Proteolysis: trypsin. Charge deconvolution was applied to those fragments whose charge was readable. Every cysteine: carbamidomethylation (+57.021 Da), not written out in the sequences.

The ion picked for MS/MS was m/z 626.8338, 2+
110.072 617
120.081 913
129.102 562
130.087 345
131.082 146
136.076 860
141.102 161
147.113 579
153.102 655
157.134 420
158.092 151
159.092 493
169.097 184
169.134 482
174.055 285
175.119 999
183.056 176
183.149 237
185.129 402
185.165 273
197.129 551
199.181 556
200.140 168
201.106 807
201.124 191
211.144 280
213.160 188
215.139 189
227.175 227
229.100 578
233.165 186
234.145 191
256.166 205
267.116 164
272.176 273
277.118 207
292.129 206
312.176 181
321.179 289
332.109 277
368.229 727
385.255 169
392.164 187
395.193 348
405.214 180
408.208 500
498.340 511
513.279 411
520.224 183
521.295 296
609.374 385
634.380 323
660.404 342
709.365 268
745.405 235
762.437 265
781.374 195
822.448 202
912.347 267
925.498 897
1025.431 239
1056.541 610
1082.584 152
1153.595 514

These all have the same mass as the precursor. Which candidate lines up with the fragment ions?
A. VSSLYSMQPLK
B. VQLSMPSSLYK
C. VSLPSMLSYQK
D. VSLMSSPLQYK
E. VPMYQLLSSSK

Choose E, VPMYQLLSSSK. Series b and y, matched ions: 2 for A, 3 for B, 2 for C, 3 for D and 11 for E.

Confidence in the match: 0.99
Annotated peaks:
* 925.498 = y8
* 136.076 = imm. Y
* 1056.541 = y9
* 147.113 = y1
* 129.102 = y1-H2O
* 197.129 = b2
* 1153.595 = y10
* 408.208 = y4
* 169.134 = a2
* 130.087 = y1-NH3
* 634.380 = y6
* 521.295 = y5
* 321.179 = y3
* 762.437 = y7
* 745.405 = y7-NH3
* 234.145 = y2
* 392.164 = internal-PMY
* 520.224 = internal-PMYQ
* 405.214 = internal-YQL